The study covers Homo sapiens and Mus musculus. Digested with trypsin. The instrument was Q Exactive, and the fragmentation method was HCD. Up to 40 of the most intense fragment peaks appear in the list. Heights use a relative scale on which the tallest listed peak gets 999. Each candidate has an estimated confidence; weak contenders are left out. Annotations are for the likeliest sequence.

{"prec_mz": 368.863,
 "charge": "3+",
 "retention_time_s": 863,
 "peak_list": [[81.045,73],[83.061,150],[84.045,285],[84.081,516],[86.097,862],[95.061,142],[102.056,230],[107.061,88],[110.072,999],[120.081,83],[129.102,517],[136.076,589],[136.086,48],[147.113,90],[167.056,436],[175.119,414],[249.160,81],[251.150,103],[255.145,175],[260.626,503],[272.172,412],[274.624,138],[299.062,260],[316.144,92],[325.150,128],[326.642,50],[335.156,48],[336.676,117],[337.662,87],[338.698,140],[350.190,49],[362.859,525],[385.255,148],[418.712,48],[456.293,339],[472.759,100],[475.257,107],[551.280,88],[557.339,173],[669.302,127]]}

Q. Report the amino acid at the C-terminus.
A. It is arginine (R).

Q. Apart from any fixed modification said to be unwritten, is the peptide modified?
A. Yes, it bears carbamidomethylation on C3.

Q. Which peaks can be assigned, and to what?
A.
* 175.119 = y1 +R
* 272.172 = y2 +P
* 385.255 = y3 +L
* 456.293 = y4 +A
* 557.339 = y5 +T
* 251.150 = b2 +HL
* 274.624 = b4²⁺ +C(cam)H
* 325.150 = b5²⁺ +T
* 255.145 = y2-NH3
* 338.698 = y6-H2O²⁺
* 418.712 = y7-H2O²⁺
* 475.257 = y8-H2O²⁺
* 316.144 = b5-H2O²⁺
* 362.859 = prec-H2O³⁺
* 86.097 = Imm-L/I
* 110.072 = Imm-H

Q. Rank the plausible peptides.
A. HLC(cam)HTALPR
Estimated confidence: secure
Other possibilities: none found

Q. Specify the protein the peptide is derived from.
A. Actin-binding protein WASF1 (WASF1, Q92558, Homo sapiens), residues 12 to 20; the same sequence is also encoded elsewhere (other genes: 1).

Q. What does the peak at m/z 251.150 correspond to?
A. The m/z 251.150 peak is b2, meaning the first 2 residues (HL), charge 1+.

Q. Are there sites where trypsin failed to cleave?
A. None.

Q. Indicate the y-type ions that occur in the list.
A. y1, y2, y3, y4 and y5.